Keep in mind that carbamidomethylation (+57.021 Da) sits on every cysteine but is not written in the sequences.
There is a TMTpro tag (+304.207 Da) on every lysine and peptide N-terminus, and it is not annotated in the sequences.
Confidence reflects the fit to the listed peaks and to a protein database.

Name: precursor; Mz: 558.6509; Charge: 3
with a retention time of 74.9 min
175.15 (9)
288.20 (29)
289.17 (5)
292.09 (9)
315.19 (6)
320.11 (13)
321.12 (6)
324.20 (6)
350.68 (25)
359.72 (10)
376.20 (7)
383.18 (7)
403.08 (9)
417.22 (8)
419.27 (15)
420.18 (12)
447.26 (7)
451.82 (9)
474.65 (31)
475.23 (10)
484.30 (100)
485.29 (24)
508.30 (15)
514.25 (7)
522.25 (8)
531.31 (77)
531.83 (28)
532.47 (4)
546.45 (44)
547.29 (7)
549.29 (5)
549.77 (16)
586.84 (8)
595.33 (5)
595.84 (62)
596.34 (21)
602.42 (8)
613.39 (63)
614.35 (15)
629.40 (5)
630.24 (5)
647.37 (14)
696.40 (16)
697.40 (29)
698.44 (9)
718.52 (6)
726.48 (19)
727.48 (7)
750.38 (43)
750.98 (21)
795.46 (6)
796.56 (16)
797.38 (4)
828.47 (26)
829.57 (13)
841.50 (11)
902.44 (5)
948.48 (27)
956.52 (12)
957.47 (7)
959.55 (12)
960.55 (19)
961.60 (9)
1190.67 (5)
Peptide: AAVTADDLEPLVR
Confidence: 99%
Share of listed intensity explained: 60%
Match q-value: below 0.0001
From protein: TldE/PmbA family protein, Actinobacterial subgroup (KY5_1722, A0A291Q4N7)
Position in protein: 74-86
Precursor neutral mass: 1672.931 Da
Peaks accounted for: 484.30: y4, 531.31: b8++, 613.39: y5, 595.84: b9++, 546.45: b3, 750.38: b12++, 474.65: b7++, 948.48: b7, 485.29: y4 isotope, 726.48: y6, 419.27: a2, 647.37: b4, 956.52: y8, 841.50: y7, 359.72: b5++, 175.15: y1, 417.22: b6++, 586.84: b9-H2O++, 522.25: b8-H2O++, 514.25: y9++, 547.29: b3 isotope, 447.26: b2, 376.20: b1, 727.48: y6 isotope, 957.47: y8 isotope, 718.52: b5, 324.20: b4++, 629.40: b4-H2O, 1190.67: b9, 595.33: y5-H2O

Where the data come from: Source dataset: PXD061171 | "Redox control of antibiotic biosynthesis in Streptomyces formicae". Species of origin: Streptomyces formicae. Recorded for this sample: material: whole-cell biomass; medium: SFM agar; time: 5 days growth. Digestion: trypsin. Fragmentation was carried out by CID, with Orbitrap Eclipse as the instrument. MS2 resolution: low (0.5 m/z tolerance).